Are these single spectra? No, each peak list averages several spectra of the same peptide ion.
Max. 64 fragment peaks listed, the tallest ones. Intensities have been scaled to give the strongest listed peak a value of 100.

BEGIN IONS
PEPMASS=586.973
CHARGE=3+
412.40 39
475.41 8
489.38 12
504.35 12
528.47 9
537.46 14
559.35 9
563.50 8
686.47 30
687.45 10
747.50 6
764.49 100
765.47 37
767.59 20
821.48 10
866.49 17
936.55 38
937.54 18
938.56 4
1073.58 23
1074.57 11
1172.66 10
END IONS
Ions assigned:
| m/z | ion |
|---|---|
| 504.35 | y4 |
| 764.49 | y6 +PY |
| 936.55 | y8 +AT |
| 1073.58 | y9 +H |
| 537.46 | y9^2 |
| 1172.66 | y10 +V |
| 563.50 | y14^3 |
| 686.47 | b6 |
| 412.40 | b7^2 +H |
| 747.50 | y6-NH3 |
| 528.47 | y9-H2O^2 |
| 489.38 | b9-H2O^2 |
| 559.35 | a5 |
| 866.49 | a8 |
| 687.45 | b6 iso1 |
| 765.47 | y6 iso1 |
| 937.54 | y8 iso1 |
| 1074.57 | y9 iso1 |
First choice: AHQHLVHATPYESLR (0.90)
Formula: C78H119N25O22 | Monoisotopic mass: 1757.8962 Da | Backbone bonds with an ion: 6 of 14

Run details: Organism: Zea mays. Fragmented by HCD. Expect fragment mass errors of up to 0.5 m/z.